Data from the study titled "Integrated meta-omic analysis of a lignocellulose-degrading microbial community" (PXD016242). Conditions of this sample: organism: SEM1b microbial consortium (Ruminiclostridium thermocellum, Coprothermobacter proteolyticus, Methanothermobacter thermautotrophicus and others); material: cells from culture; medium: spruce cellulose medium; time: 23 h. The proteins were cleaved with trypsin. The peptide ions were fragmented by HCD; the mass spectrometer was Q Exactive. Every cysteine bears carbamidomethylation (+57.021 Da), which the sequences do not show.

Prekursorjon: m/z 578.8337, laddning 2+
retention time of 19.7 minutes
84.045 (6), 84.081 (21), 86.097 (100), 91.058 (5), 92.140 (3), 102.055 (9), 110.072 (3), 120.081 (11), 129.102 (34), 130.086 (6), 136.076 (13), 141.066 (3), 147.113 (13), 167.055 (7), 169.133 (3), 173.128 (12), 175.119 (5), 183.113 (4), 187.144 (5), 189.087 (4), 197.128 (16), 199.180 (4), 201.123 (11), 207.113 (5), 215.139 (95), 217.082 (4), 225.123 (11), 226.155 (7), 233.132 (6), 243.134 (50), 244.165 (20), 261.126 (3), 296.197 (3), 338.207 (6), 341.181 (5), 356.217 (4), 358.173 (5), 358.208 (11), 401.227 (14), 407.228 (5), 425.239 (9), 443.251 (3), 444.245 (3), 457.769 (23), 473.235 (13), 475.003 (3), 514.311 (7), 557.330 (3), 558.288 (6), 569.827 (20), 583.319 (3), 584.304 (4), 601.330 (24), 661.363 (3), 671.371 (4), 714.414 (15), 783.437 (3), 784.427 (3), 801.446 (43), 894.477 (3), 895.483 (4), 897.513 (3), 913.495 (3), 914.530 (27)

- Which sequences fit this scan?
  ELLSIKDNPK
Confidence: 99%

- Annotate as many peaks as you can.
  147.113 [y1 +K], 244.165 [y2 +P], 358.208 [y3 +N], 473.235 [y4 +D], 601.330 [y5 +K], 714.414 [y6 +I], 801.446 [y7 +S], 401.227 [y7^2], 914.530 [y8 +L], 457.769 [y8^2], 514.311 [y9^2 +L], 243.134 [b2 +EL], 356.217 [b3 +L], 443.251 [b4 +S], 913.495 [b8], 129.102 [y1-H2O], 130.086 [y1-NH3], 226.155 [y2-H2O], 341.181 [y3-NH3], 583.319 [y5-H2O], 584.304 [y5-NH3], 783.437 [y7-H2O], 784.427 [y7-NH3], 225.123 [b2-H2O], 338.207 [b3-H2O], 425.239 [b4-H2O], 895.483 [b8-H2O], 102.055 [a1], 215.139 [a2], 569.827 [precursor-H2O^2], 173.128 [LS-CO internal], 183.113 [LS-H2O internal], 201.123 [LS internal], 358.173 [KDN internal], 444.245 [SIKD internal], 84.045 [imm(E-H2O)], 84.081 [imm(K-NH3)], 86.097 [imm(L/I)]

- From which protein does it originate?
  Phosphoglucomutase (Cthe_1265, A3DEW8, Acetivibrio thermocellus), residues 23 to 32.

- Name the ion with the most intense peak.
  m/z 86.097 represents imm(L/I), namely the immonium ion of leucine or isoleucine.

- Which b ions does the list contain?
  b2, b3, b4 and b8.

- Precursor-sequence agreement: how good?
  The mass error is +2.5 ppm, as the calculated m/z is 578.8322.